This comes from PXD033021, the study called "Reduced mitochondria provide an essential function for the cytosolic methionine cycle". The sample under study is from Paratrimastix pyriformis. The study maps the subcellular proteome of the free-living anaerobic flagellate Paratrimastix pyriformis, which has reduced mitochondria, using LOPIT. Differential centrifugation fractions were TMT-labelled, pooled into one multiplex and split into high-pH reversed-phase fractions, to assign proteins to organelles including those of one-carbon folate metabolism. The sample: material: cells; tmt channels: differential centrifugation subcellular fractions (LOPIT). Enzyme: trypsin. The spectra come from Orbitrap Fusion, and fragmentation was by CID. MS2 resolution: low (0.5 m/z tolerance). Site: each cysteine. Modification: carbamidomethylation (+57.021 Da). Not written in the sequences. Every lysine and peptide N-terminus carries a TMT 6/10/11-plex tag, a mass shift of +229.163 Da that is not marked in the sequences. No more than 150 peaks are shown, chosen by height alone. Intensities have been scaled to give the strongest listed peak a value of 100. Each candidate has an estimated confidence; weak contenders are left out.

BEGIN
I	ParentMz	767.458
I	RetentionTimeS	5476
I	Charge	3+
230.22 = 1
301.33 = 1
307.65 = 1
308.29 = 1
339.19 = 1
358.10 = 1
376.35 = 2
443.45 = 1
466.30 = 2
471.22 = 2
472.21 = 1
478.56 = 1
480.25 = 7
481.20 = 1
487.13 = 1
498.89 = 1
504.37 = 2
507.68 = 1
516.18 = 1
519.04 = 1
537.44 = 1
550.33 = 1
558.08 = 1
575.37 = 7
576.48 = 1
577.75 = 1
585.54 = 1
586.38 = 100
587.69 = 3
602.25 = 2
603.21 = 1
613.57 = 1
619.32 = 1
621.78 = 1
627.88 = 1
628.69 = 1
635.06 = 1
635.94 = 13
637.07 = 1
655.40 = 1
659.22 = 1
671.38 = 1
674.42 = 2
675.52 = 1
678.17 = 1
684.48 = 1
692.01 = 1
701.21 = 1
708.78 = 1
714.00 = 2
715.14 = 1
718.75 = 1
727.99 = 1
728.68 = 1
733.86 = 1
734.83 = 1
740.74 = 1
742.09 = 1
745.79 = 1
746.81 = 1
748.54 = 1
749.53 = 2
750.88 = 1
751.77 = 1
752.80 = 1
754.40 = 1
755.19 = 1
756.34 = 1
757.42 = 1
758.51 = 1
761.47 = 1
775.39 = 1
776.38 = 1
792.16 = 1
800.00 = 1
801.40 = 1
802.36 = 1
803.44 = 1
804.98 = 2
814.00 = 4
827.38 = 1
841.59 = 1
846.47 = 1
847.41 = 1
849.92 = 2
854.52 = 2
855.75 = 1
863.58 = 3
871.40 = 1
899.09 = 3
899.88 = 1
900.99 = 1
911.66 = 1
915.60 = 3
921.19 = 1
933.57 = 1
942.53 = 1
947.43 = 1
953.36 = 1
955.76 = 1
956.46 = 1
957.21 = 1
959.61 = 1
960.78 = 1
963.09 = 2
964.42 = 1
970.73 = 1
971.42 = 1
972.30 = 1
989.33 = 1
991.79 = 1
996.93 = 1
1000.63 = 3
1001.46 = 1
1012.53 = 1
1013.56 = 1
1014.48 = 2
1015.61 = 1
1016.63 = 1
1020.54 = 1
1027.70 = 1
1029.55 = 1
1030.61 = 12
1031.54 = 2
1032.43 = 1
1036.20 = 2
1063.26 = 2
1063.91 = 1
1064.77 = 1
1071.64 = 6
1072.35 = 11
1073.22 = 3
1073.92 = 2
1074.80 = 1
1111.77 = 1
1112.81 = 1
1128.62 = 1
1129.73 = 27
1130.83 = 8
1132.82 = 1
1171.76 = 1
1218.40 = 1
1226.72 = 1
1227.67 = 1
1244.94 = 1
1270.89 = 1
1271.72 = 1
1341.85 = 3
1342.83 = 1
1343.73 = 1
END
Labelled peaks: y2 = 504.37, y3 = 575.37, y4 = 674.42, y8 = 1030.61, y9 = 1129.73, y11 = 1341.85, y15++ = 1000.63, b5++ = 480.25, b7++ = 586.38, b8++ = 635.94, b12++ = 814.00, b13++ = 863.58, b14++ = 899.09, b12-H2O++ = 804.98, b13-H2O++ = 854.52, y3 isotope = 576.48, y4 isotope = 675.52, y8 isotope = 1031.54, y9 isotope = 1130.83, y11 isotope = 1342.83
Candidates: {"AGIMKPDVPSATVAQK": "high"}
Mods: only the fixed ones | Cleavages seen: 7 of 15 | From protein: tetrahydrofolate synthase (PAPYR_1465, A0ABQ8UTY6) | Species: Paratrimastix pyriformis